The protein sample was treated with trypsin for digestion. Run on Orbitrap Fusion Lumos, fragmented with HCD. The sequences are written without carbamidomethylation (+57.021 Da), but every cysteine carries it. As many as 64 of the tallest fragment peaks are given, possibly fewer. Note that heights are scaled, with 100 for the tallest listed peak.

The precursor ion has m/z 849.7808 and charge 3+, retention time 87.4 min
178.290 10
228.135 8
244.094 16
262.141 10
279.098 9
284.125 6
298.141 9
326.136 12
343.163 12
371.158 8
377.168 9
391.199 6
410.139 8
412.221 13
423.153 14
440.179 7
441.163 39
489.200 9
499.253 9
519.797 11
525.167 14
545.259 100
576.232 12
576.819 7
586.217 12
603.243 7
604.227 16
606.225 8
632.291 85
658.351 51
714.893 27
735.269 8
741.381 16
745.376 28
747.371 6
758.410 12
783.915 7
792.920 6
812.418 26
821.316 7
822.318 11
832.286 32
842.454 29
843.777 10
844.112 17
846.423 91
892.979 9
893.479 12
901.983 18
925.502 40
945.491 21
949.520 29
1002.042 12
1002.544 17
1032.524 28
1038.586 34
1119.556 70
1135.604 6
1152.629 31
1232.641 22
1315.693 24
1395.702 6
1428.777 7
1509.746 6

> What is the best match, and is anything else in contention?
* LGVENDIALLNYLSSVTLSPADKD (99%)

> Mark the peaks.
228.14 is int. LN, 244.09 is int. EN, 262.14 is y2, 284.13 is int. PAD, 343.16 is int. VEN, 371.16 is int. SPAD, 377.17 is y3, 391.20 is int. LNY, 412.22 is int. PADK, 545.26 is y5, 632.29 is y6, 741.38 is b7, 745.38 is y7, 812.42 is b8, 843.78 is precursor-H2O³⁺, 844.11 is precursor-NH3³⁺, 846.42 is y8, 925.50 is b9, 945.49 is y9, 1032.52 is y10, 1038.59 is b10, 1119.56 is y11, 1135.60 is b11-NH3, 1152.63 is b11, 1232.64 is y12, 1315.69 is b12, 1395.70 is y13, 1428.78 is b13, 1509.75 is y14

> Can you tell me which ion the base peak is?
The ion y5 gives the peak at m/z 545.259; it corresponds to the last 5 residues (PADKD), charge 1+.